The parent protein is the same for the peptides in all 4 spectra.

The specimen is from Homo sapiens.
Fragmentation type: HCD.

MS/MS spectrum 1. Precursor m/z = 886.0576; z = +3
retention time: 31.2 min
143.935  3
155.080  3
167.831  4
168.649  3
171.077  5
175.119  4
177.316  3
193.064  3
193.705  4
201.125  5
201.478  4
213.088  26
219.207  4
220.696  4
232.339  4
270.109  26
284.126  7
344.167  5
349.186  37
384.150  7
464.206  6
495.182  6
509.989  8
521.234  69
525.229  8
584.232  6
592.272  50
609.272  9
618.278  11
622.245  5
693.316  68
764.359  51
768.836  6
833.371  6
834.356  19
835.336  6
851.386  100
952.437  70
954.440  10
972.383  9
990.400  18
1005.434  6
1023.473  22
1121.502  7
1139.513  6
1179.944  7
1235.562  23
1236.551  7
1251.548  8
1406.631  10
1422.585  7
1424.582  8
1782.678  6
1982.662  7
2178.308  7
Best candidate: LSGDSTGSESSIEGGGPDATSATAGDSSR, probability 0.99
Assignments:
175.119	y1
201.125	b2
213.088	internal-PD
270.109	internal-GPD
284.126	internal-PDA
349.186	y3
464.206	y4
521.234	y5
592.272	y6
609.272	y13-H2O++
618.278	b7
693.316	y7
764.359	y8
833.371	y9-H2O
834.356	b9
851.386	y9
952.437	y10
990.400	b11-H2O
1023.473	y11
1121.502	b12
1235.562	y13
1406.631	y16

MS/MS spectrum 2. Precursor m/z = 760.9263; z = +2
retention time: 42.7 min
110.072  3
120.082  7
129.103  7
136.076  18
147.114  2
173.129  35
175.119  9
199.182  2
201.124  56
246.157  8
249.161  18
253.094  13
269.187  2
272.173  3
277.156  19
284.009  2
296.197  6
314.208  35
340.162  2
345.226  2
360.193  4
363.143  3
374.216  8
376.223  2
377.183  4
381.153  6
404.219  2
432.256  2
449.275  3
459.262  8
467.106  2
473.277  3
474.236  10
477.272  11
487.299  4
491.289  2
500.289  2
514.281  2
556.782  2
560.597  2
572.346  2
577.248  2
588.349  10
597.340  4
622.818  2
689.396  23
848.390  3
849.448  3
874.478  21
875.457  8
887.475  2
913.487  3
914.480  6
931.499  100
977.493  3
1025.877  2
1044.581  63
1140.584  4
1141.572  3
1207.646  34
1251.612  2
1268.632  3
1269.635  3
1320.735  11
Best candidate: TVLYLGNATTIQAR, probability 0.99
Assignments:
136.076	imm. Y
173.129	a2
175.119	y1
201.124	b2
246.157	y2
249.161	internal-LY-CO
277.156	internal-LY
296.197	b3-H2O
314.208	b3
374.216	y3
376.223	internal-VLY
449.275	a4
459.262	b4-H2O
477.272	b4
487.299	y4
514.281	y10-NH3++
572.346	b5-H2O
588.349	y5
689.396	y6
874.478	y8
913.487	y9-H2O
914.480	y9-NH3
931.499	y9
1044.581	y10
1207.646	y11
1320.735	y12

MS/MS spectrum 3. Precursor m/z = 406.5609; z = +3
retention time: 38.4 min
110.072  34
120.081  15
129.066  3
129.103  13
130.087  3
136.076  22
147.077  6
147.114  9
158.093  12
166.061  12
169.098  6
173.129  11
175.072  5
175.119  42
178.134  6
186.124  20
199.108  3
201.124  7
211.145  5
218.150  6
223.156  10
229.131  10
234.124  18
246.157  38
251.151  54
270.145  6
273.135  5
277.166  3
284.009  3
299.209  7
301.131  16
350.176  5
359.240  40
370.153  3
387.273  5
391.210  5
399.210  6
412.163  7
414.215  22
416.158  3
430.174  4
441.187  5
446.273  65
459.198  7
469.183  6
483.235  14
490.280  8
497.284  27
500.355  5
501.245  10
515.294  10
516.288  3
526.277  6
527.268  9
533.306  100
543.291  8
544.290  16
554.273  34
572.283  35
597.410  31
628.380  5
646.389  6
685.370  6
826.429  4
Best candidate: LHYSALSSLAR, probability 0.99
Assignments:
110.072	imm. H
136.076	imm. Y
147.077	internal-SS-CO
158.093	y1-NH3
173.129	internal-LS-CO
175.072	internal-SS
175.119	y1
201.124	internal-LS
223.156	a2
229.131	y2-NH3
246.157	y2
251.151	b2
273.135	internal-HY-CO
301.131	internal-HY
359.240	y3
414.215	b3
446.273	y4
459.198	internal-HYSA
483.235	b4-H2O
501.245	b4
515.294	y5-H2O
533.306	y5
544.290	a5
554.273	b5-H2O
572.283	b5
628.380	y6-H2O
646.389	y6
685.370	b6

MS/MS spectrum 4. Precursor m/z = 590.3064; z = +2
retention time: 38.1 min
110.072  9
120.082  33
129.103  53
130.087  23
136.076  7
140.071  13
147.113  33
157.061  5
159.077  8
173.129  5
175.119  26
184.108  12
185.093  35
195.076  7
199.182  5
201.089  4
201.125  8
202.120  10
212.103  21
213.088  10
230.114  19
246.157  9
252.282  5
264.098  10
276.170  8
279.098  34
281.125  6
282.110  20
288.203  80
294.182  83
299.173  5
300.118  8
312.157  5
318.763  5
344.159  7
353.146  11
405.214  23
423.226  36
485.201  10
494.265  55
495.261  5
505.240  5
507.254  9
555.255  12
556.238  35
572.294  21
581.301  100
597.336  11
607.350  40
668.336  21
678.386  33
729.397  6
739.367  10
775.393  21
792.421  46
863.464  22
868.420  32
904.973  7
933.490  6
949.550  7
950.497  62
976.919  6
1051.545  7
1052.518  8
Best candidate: QTSANALAEFK, probability 0.99
Assignments:
120.082	imm. F
129.103	y1-H2O
130.087	y1-NH3
147.113	y1
159.077	internal-SA
201.089	internal-AE
202.120	a2
212.103	b2-H2O
213.088	b2-NH3
230.114	b2
276.170	y2-H2O
294.182	y2
299.173	internal-NAL
300.118	b3-NH3
344.159	internal-SANA
405.214	y3-H2O
423.226	y3
485.201	b5-NH3
494.265	y4
555.255	b6-H2O
556.238	b6-NH3
581.301	precursor-H2O++
607.350	y5
668.336	b7-H2O
678.386	y6
775.393	y7-NH3
792.421	y7
863.464	y8
868.420	b9-H2O
950.497	y9
1051.545	y10

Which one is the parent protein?
Protein FAM43A (FAM43A, Q8N2R8).

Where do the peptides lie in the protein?
LHYSALSSLAR (30-40), TVLYLGNATTIQAR (71-84), QTSANALAEFK (190-200), LSGDSTGSESSIEGGGPDATSATAGDSSR (382-410).

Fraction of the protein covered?
65 of 423 residues; coverage 15%.